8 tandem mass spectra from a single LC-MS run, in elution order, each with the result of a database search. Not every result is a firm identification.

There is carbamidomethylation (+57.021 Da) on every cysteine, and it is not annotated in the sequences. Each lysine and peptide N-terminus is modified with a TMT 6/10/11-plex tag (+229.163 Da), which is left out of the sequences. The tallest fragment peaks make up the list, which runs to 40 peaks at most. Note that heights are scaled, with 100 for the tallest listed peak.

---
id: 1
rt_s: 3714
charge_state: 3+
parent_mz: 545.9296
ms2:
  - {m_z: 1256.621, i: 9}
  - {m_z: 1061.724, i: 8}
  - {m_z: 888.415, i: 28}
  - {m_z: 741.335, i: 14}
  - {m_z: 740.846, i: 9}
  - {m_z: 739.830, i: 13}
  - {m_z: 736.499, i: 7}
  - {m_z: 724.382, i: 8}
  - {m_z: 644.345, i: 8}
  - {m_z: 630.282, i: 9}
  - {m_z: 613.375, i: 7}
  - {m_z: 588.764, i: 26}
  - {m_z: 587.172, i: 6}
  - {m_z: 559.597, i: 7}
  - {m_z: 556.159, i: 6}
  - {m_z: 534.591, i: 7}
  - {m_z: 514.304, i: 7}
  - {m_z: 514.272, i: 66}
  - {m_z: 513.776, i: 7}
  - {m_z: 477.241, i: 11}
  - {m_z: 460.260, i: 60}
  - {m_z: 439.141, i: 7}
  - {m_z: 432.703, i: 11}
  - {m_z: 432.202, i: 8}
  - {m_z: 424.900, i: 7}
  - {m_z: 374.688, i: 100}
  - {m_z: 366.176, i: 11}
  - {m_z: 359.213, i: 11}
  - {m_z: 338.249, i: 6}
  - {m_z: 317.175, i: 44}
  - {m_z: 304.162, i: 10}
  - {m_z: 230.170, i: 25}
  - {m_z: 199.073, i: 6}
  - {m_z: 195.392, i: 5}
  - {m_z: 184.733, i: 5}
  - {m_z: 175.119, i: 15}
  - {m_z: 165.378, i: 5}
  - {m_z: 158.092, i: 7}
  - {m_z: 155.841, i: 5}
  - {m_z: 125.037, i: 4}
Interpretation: ETPSEDDRSQSR
Chance of being right: 0.99
Interpreted peaks: 374.69 y6++, 460.26 b2, 317.18 y5++, 888.42 b6, 588.76 y10++, 230.17 cleaved tag, 175.12 y1, 366.18 y6-NH3++, 359.21 b1, 477.24 y4, 630.28 y11-H2O++, 432.20 y7++, 644.35 b4, 158.09 y1-NH3

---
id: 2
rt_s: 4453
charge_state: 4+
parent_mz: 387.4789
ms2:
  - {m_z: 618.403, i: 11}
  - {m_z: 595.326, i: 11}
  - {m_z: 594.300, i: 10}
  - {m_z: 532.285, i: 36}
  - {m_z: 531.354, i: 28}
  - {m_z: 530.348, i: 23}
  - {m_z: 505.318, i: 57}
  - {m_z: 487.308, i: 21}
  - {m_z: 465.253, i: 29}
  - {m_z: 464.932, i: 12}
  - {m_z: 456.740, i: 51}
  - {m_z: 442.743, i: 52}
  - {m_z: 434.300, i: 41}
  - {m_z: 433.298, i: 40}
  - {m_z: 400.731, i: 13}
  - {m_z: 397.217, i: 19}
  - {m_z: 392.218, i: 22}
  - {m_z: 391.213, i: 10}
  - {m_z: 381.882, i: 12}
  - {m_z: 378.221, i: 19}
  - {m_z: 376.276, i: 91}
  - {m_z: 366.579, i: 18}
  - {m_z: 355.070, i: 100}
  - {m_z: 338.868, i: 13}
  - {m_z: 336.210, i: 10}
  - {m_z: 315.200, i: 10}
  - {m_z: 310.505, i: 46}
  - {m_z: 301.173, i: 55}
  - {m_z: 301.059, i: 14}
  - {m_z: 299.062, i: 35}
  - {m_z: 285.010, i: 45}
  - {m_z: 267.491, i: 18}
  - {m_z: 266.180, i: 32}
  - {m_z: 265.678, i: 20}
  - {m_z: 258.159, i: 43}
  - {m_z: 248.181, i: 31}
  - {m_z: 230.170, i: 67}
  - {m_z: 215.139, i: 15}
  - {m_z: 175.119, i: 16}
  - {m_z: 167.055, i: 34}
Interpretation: REREEIEK
Chance of being right: 0.90
Interpreted peaks: 376.28 y1, 230.17 cleaved tag, 505.32 y2, 456.74 b5-NH3++, 310.51 b5+++, 258.16 b2++, 465.25 b5++, 392.22 b4-NH3++, 487.31 y2-H2O, 267.49 b4+++, 400.73 b4++, 618.40 y3, 336.21 b3++, 391.21 b7+++

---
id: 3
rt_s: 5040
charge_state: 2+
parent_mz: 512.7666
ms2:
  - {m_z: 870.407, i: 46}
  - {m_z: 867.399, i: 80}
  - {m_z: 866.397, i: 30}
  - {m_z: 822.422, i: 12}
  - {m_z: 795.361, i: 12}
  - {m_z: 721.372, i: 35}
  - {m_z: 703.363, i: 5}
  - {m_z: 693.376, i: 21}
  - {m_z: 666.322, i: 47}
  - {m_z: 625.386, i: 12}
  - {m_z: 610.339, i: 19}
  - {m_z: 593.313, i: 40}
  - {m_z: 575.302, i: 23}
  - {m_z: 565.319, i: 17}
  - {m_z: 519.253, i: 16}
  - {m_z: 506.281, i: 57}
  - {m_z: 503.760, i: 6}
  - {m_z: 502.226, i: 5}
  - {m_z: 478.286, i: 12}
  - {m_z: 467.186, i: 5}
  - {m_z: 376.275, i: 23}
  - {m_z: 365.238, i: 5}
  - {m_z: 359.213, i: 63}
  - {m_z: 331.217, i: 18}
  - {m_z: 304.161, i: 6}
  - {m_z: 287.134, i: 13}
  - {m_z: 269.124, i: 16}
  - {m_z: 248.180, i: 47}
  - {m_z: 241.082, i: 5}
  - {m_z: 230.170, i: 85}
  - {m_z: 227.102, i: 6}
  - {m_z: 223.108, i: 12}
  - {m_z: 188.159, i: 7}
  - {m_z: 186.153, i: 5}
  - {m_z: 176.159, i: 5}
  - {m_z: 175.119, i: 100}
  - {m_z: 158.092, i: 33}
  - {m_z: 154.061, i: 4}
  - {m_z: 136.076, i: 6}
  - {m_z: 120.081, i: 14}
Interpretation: EFASGER
Chance of being right: 0.25
Interpreted peaks: 175.12 y1, 230.17 cleaved tag, 359.21 b1, 506.28 b2, 666.32 y6, 721.37 b5, 158.09 y1-NH3, 693.38 a5, 331.22 a1, 519.25 y5, 120.08 immonium F, 287.13 y2-NH3, 478.29 a2, 503.76 precursor-H2O++, 304.16 y2, 703.36 b5-H2O, 502.23 y5-NH3

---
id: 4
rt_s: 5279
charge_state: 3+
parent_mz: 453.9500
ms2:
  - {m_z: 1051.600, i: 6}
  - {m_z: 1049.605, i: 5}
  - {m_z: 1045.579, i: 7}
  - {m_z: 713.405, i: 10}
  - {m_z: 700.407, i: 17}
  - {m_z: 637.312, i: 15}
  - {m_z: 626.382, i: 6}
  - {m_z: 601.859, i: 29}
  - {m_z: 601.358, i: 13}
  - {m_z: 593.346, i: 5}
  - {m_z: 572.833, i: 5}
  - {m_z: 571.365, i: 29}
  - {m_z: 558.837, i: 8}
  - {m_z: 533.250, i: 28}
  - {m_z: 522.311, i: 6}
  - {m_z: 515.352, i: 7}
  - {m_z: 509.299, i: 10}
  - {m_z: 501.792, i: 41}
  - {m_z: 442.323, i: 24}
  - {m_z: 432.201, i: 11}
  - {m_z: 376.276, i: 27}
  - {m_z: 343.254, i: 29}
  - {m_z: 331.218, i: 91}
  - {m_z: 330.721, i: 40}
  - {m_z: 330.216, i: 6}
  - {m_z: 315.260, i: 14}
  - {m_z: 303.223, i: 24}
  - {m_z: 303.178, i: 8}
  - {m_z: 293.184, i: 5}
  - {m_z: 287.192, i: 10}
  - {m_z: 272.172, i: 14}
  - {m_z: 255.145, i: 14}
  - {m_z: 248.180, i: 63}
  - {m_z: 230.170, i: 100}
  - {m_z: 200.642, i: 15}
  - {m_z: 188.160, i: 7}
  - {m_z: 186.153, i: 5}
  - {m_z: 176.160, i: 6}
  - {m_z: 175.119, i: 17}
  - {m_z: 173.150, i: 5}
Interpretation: IVEEQRK
Chance of being right: 0.60
Interpreted peaks: 230.17 cleaved tag, 330.72 y3++, 571.37 b3, 343.25 b1, 376.28 y1, 442.32 b2, 700.41 b4, 315.26 a1, 509.30 y6++, 515.35 y2-NH3

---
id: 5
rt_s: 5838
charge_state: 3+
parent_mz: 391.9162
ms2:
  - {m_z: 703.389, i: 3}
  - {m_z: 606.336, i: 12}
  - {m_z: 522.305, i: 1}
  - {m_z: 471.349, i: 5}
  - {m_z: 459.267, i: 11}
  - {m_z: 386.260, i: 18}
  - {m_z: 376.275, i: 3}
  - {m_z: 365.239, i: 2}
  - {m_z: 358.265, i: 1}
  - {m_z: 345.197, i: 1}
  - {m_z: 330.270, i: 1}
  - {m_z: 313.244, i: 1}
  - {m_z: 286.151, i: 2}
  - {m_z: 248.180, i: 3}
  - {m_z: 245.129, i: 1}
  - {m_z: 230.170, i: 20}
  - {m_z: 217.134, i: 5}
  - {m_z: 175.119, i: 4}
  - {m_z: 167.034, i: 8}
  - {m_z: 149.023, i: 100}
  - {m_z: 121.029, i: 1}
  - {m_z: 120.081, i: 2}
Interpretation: no confident match

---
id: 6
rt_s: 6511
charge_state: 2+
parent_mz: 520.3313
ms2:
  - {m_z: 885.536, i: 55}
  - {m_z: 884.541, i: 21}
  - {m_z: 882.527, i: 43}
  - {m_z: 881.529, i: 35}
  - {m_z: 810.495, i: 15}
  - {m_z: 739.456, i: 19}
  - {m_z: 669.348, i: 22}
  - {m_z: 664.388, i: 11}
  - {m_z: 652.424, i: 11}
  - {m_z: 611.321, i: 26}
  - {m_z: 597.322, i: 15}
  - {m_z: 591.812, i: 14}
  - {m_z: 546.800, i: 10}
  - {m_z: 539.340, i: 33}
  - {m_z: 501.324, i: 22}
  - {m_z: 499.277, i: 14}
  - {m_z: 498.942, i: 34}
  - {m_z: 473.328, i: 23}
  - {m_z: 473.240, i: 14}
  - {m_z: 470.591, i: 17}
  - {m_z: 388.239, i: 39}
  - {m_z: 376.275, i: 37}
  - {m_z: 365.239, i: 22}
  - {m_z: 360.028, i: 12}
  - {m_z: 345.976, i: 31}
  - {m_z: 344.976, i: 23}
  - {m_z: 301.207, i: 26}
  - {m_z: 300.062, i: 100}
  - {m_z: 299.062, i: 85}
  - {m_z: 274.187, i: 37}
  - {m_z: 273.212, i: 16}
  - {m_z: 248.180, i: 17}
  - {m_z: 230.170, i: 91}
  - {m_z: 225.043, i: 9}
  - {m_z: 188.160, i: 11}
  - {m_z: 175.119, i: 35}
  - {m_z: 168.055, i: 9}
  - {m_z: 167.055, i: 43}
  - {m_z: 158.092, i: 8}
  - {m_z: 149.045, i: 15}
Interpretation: no reliable match

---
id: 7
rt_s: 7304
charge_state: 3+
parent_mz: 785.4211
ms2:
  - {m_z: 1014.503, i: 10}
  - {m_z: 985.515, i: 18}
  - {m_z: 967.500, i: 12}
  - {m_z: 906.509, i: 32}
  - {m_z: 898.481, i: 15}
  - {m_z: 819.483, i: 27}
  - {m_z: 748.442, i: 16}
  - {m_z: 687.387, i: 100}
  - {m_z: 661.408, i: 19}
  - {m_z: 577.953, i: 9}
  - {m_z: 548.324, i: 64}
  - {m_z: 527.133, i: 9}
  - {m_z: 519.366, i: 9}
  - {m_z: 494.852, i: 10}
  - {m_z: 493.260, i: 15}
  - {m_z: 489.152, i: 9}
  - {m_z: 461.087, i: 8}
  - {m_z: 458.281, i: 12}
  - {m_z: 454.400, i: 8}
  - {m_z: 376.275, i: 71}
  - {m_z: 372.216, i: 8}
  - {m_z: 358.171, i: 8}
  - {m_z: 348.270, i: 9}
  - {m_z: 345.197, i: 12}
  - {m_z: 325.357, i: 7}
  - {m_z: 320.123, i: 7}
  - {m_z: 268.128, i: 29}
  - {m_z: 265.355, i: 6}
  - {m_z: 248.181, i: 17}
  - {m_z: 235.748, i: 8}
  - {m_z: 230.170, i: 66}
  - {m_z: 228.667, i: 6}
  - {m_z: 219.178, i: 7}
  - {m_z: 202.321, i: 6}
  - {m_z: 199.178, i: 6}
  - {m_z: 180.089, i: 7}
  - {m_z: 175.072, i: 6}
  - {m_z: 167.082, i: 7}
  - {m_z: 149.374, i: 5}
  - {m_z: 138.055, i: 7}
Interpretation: none found

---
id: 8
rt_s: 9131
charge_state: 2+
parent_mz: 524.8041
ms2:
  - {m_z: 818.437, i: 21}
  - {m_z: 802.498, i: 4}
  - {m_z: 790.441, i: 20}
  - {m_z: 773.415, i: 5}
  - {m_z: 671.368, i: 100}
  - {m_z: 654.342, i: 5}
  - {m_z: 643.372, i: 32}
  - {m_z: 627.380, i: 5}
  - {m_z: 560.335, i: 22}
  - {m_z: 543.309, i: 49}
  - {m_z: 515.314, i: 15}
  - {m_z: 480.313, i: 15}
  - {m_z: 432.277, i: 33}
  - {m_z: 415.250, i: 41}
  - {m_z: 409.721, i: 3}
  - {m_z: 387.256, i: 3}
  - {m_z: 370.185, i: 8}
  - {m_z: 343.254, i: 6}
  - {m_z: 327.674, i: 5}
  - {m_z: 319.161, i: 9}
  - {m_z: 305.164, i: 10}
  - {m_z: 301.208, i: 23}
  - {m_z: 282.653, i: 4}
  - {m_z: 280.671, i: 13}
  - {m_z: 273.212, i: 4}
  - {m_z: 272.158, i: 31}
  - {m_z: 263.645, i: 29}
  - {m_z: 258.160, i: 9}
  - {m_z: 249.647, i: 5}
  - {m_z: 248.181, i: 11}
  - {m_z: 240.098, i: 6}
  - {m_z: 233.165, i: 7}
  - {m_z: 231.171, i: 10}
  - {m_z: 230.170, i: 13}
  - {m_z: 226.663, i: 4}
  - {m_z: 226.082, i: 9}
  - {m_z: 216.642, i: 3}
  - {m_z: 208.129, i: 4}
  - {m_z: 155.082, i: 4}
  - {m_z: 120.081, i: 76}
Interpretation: none found

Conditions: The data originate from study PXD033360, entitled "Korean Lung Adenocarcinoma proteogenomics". Taxon: Homo sapiens. Sample details: material: lung tissue; clinical group: never-smoker lung adenocarcinoma without EGFR or ALK alteration; extract: tryptic peptides, high-pH reversed-phase fraction, global proteome; fraction: 16. The peptides come from proteins digested with trypsin. Instrument: Q Exactive; fragmentation: HCD.